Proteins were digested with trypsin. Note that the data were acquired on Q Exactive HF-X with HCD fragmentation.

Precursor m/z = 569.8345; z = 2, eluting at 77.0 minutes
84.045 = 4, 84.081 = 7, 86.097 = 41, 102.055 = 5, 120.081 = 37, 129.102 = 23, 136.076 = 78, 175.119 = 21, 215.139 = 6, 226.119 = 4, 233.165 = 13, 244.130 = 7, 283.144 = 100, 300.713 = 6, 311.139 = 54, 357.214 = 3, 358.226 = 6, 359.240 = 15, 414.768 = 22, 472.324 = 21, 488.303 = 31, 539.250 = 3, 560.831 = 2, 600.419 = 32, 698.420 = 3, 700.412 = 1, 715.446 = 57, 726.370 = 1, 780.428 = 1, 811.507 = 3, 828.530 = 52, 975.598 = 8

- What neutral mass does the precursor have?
  First m/z − 1.00728, then × 2: 1137.654 Da.

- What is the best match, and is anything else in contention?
  - YFIDKLALR [very strong]

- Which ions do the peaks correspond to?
  a2 = 283.144, imm Y = 136.076, y6 = 715.446, b2 = 311.139, y7 = 828.530, imm L/I = 86.097, imm F = 120.081, y5 = 600.419, y8++ = 488.303, y7++ = 414.768, y4 = 472.324, y1 = 175.119, y3 = 359.240, y8 = 975.598, internal DK = 244.130, imm K-NH3 = 84.081, y6++ = 358.226, y5++ = 300.713, internal IDK = 357.214, y7-NH3 = 811.507, b4 = 539.250, y6-NH3 = 698.420, precursor-H2O++ = 560.831, b6 = 780.428